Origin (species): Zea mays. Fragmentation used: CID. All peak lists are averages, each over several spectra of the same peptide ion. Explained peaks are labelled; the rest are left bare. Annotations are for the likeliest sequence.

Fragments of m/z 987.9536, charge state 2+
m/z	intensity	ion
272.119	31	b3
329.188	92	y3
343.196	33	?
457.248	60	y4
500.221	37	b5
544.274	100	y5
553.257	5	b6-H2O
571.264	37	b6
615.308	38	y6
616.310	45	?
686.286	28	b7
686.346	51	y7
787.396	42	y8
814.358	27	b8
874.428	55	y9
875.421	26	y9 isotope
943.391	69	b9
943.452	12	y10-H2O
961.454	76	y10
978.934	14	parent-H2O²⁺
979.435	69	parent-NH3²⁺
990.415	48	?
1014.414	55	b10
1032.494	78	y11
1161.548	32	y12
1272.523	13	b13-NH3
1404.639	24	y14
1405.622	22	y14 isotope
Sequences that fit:
- AEAVEADQEASSTAASQPGR (99%)
Molecular formula: C78H127N25O35 | Calculated monoisotopic mass: 1973.8926 Da | Share of listed intensity explained: 90%